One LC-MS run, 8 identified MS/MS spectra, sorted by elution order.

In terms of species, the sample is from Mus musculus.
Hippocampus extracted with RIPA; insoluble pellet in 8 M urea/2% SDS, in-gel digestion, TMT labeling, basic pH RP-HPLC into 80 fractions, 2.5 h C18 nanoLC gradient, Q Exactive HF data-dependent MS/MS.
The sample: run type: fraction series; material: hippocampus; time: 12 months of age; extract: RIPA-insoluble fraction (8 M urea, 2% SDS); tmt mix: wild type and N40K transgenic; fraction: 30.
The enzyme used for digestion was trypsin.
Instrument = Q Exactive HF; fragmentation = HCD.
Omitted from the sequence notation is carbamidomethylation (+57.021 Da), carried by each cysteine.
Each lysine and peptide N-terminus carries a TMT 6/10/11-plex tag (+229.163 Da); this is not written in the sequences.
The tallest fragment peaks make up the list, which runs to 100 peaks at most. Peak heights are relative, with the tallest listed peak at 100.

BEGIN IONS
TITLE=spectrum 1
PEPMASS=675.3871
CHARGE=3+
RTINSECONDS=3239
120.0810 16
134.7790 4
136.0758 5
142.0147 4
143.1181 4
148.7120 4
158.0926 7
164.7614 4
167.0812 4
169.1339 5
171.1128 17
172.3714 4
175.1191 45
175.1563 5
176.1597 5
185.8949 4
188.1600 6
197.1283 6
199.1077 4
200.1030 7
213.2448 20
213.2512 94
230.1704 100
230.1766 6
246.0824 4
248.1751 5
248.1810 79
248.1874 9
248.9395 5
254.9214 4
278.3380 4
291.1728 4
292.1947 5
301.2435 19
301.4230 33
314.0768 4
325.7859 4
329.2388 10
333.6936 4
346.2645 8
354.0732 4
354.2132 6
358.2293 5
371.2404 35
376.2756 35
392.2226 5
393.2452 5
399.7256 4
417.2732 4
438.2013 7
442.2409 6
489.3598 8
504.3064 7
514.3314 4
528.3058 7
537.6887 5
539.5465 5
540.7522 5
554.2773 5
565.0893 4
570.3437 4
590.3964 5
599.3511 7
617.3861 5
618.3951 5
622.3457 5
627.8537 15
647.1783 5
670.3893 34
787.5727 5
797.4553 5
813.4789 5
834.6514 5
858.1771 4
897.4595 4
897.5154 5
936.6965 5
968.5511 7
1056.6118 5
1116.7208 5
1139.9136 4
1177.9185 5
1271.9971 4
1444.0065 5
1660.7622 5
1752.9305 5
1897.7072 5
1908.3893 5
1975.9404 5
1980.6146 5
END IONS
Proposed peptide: QRVAELEAQVAVEPVR isolated at M+1 [near certain]
Chemical formula: C85[13C]4H152N25[15N]O27
Organism: Mus musculus
Order not shown by the fragments: V3-E5, L6-E7, V12-E13, P14-V15
Ions assigned:
| m/z | ion |
|---|---|
| 158.0926 | y1-NH3 |
| 175.1191 | y1 |
| 230.1704 | intact tag |
| 291.1728 | y5-H2O^2 |
| 354.2132 | y3-NH3 |
| 358.2293 | b1 |
| 371.2404 | y3 |
| 514.3314 | b2 |
| 528.3058 | b7^2 |
| 599.3511 | y5 |
| 627.8537 | b9^2 |
| 670.3893 | y6 |
| 813.4789 | b5 |
| 897.5154 | y8 |
| 968.5511 | y9 |

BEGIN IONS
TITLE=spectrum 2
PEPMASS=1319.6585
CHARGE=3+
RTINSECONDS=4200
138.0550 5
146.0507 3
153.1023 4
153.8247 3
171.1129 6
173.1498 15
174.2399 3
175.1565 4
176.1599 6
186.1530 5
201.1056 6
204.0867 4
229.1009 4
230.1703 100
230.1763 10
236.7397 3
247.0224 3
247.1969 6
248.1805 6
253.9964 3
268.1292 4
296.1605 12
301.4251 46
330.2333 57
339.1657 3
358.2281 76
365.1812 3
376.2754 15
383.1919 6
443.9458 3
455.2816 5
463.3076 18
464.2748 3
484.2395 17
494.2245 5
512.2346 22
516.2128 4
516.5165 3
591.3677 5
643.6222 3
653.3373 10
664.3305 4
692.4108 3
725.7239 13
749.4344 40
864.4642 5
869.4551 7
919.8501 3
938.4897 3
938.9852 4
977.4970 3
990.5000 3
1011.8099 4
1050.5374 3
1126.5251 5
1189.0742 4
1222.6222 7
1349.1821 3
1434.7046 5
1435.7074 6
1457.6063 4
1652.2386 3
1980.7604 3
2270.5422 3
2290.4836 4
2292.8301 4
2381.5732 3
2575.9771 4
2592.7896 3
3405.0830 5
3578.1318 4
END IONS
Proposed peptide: QPPTSEPMASQPEGSLVDGQRVPDTAWDGTQSK isolated at M+2 [very likely]
Chemical formula: C163[13C]8H270N44[15N]2O59S
Organism: Mus musculus
Order not shown by the fragments: P3-E6, P7-V22, P23-D24, T25-A26
Ions assigned:
| m/z | ion |
|---|---|
| 230.1703 | intact tag |
| 296.1605 | PPT internal |
| 330.2333 | a1 |
| 358.2281 | b1 |
| 376.2754 | y1 |
| 383.1919 | PPTS internal |
| 455.2816 | b2 |
| 463.3076 | y2 |
| 484.2395 | PEGSL internal |
| 512.2346 | PPTSE internal |
| 591.3677 | y3 |
| 692.4108 | y4 |
| 749.4344 | y5 |
| 864.4642 | y6 |
| 869.4551 | b6 |
| 1050.5374 | y7 |
| 1222.6222 | y9 |
| 1434.7046 | y11 |
| 1435.7074 | y11 M+1 |

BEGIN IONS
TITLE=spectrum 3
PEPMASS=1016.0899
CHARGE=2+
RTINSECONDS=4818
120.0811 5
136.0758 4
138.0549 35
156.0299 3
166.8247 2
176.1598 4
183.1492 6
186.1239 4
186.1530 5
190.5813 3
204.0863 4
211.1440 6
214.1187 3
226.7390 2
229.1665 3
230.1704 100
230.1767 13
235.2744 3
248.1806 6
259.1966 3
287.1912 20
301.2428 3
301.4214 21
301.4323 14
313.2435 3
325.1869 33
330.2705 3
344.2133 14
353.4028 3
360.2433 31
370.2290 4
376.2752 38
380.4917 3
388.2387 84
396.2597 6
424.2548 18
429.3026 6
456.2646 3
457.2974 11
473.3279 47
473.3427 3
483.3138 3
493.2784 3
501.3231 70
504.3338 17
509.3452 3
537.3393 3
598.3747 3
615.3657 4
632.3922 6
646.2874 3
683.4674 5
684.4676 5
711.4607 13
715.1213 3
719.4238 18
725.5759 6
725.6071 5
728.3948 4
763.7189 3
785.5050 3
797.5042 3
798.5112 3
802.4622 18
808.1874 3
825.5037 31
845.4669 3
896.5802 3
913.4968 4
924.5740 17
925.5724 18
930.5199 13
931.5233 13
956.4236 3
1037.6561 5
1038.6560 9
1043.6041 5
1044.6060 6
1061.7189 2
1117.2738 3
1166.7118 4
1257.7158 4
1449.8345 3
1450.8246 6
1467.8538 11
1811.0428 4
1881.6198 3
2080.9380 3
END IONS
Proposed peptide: GTLPLNVIQM[+15.9949]SQQK [near certain]
Chemical formula: C83[13C]8H157N21[15N]2O26S
Precursor mass error: +2.6 ppm
Organism: Mus musculus
Order not shown by the fragments: Q9-M10
Ions assigned:
| m/z | ion |
|---|---|
| 183.1492 | LP-CO internal |
| 186.1239 | NV-CO internal |
| 211.1440 | LP internal |
| 214.1187 | NV internal |
| 230.1704 | intact tag |
| 259.1966 | a1 |
| 287.1912 | b1 |
| 325.1869 | PLN internal |
| 360.2433 | a2 |
| 370.2290 | b2-H2O |
| 376.2752 | y1 |
| 388.2387 | b2 |
| 424.2548 | PLNV internal |
| 473.3279 | a3 |
| 483.3138 | b3-H2O |
| 501.3231 | b3 |
| 504.3338 | y2 |
| 537.3393 | PLNVI internal |
| 598.3747 | b4 |
| 615.3657 | y3-NH3 |
| 632.3922 | y3 |
| 683.4674 | a5 |
| 711.4607 | b5 |
| 719.4238 | y4 |
| 797.5042 | a6 |
| 802.4622 | y5-CH4SO |
| 825.5037 | b6 |
| 896.5802 | a7 |
| 924.5740 | b7 |
| 925.5724 | b7 M+1 |
| 930.5199 | y6-CH4SO |
| 931.5233 | y6-CH4SO M+1 |
| 1037.6561 | b8 |
| 1043.6041 | y7-CH4SO |
| 1044.6060 | y7-CH4SO M+1 |

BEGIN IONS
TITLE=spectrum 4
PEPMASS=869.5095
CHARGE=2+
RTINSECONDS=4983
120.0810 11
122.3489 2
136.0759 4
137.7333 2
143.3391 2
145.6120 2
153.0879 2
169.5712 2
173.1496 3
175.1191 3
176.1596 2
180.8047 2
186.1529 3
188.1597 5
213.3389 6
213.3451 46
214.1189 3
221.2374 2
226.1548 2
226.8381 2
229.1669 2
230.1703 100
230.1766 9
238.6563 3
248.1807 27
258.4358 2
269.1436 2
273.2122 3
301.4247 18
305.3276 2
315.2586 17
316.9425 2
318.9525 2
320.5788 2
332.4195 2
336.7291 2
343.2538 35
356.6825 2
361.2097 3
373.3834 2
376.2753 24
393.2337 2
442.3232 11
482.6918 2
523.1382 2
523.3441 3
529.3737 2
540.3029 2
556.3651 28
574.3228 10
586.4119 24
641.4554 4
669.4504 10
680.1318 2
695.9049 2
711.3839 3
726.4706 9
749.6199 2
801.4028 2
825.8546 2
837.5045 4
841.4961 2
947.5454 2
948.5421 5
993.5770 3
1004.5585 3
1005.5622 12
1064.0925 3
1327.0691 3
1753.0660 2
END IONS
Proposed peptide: LVNIYDGM[+15.9949]PLK isolated at M+1 [near certain]
Chemical formula: C74[13C]8H135N15[15N]2O21S
Organism: Mus musculus
Order not shown by the fragments: Y5-D6, P9-L10
Ions assigned:
| m/z | ion |
|---|---|
| 136.0759 | Y immonium |
| 230.1703 | intact tag |
| 315.2586 | a1 |
| 343.2538 | b1 |
| 376.2753 | y1 |
| 442.3232 | b2 |
| 556.3651 | b3 |
| 586.4119 | y3 |
| 641.4554 | a4 |
| 669.4504 | b4 |
| 726.4706 | y5-CH4SO |
| 841.4961 | y6-CH4SO |
| 947.5454 | b6 |
| 948.5421 | b6 M+1 |
| 1004.5585 | b7 |
| 1005.5622 | b7 M+1 |

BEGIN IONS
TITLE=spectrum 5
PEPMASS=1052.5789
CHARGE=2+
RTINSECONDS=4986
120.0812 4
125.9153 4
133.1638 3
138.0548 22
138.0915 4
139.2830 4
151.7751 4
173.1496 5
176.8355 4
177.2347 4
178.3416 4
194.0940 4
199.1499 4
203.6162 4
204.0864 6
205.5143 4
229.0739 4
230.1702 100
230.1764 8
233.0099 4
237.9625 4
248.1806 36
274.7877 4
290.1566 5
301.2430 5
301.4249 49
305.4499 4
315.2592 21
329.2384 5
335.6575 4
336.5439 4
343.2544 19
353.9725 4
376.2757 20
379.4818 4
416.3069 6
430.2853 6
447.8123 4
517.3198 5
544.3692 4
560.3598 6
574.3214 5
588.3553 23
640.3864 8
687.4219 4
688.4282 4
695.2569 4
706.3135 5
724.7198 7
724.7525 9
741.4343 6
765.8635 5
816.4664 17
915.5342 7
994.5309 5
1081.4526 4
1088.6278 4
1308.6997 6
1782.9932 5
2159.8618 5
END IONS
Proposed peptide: LSSAVEVSSCITTYK isolated at M+1 [near certain]
Chemical formula: C86[13C]8H157N19[15N]2O30S
Organism: Mus musculus
Order not shown by the fragments: S8-I11, T13-Y14
Ions assigned:
| m/z | ion |
|---|---|
| 230.1702 | intact tag |
| 315.2592 | a1 |
| 343.2544 | b1 |
| 376.2757 | y1 |
| 430.2853 | b2 |
| 517.3198 | b3 |
| 560.3598 | a4 |
| 588.3553 | b4 |
| 640.3864 | y3 |
| 687.4219 | b5 |
| 688.4282 | b5 M+1 |
| 741.4343 | y4 |
| 816.4664 | b6 |
| 915.5342 | b7 |

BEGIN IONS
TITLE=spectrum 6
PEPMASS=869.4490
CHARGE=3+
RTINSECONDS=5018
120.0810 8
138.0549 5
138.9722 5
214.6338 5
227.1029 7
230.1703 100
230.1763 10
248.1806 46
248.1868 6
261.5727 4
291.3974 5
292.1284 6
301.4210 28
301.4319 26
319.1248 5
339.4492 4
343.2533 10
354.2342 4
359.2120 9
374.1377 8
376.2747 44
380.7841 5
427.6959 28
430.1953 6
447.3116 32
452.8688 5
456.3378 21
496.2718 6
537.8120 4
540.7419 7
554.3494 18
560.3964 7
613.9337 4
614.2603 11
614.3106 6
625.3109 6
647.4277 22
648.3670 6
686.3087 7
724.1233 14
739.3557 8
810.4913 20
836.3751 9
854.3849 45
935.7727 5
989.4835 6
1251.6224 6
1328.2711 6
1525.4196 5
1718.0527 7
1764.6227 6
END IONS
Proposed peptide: EHENDPEM[+15.9949]LVDLQYSLAK isolated at M+1 [very likely]
Chemical formula: C108[13C]8H183N25[15N]2O38S
Organism: Mus musculus
Order not shown by the fragments: P6-E7, L9-Q13
Ions assigned:
| m/z | ion |
|---|---|
| 230.1703 | intact tag |
| 359.2120 | b1 |
| 374.1377 | PEM[+15.9949] internal |
| 376.2747 | y1 |
| 427.6959 | b5^2 |
| 447.3116 | y2 |
| 496.2718 | b2 |
| 540.7419 | b7^2 |
| 560.3964 | y3 |
| 614.2603 | b8^2 |
| 625.3109 | b3 |
| 647.4277 | y4 |
| 739.3557 | b4 |
| 810.4913 | y5 |
| 836.3751 | b5-H2O |
| 854.3849 | b5 |

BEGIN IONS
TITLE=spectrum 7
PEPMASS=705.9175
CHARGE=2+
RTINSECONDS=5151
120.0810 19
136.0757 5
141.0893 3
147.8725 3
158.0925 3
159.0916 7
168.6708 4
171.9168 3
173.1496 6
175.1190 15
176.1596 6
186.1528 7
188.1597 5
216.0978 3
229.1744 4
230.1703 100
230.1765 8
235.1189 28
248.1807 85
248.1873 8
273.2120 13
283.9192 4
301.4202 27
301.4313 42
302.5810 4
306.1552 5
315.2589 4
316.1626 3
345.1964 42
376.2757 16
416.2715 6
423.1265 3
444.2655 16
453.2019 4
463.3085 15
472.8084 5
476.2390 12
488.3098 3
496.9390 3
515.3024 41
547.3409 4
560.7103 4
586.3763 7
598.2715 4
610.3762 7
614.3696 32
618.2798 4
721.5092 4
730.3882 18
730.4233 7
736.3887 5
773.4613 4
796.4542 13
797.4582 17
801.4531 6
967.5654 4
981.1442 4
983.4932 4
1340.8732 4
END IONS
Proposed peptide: DVAVWFSK isolated at M+1 [near certain]
Chemical formula: C62[13C]8H106N12[15N]2O16
Organism: Mus musculus
Order not shown by the fragments: none
Ions assigned:
| m/z | ion |
|---|---|
| 120.0810 | F immonium |
| 159.0916 | W immonium |
| 230.1703 | intact tag |
| 345.1964 | b1 |
| 376.2757 | y1 |
| 416.2715 | a2 |
| 444.2655 | b2 |
| 463.3085 | y2 |
| 515.3024 | b3 |
| 586.3763 | a4 |
| 610.3762 | y3 |
| 614.3696 | b4 |
| 796.4542 | y4 |
| 797.4582 | y4 M+1 |

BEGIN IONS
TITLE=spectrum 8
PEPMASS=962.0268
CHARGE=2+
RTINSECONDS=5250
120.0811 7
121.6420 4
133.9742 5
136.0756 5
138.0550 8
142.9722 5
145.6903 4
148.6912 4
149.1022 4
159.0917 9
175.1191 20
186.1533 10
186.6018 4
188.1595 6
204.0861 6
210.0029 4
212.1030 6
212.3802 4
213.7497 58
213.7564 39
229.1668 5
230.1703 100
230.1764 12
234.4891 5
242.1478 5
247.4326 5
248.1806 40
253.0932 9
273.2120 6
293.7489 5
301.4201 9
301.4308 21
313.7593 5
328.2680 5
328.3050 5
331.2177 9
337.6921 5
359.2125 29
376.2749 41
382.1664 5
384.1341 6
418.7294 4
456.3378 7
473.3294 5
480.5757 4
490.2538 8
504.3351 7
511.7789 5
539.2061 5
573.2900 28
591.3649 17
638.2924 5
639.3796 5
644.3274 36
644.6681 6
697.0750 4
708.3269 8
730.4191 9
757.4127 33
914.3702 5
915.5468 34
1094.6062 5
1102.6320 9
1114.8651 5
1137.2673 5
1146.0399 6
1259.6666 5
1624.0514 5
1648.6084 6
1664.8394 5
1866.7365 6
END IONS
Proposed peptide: EMM[+15.9949]AIWPNLSQK isolated at M+1 [very likely]
Chemical formula: C80[13C]8H142N18[15N]2O23S2
Organism: Mus musculus
Order not shown by the fragments: M3-A4, I5-W6, P7-L9
Ions assigned:
| m/z | ion |
|---|---|
| 159.0917 | W immonium |
| 230.1703 | intact tag |
| 331.2177 | a1 |
| 359.2125 | b1 |
| 376.2749 | y1 |
| 490.2538 | b2 |
| 504.3351 | y2 |
| 573.2900 | b3-CH4SO |
| 591.3649 | y3 |
| 644.3274 | b4-CH4SO |
| 708.3269 | b4 |
| 757.4127 | b5-CH4SO |
| 915.5468 | y6 |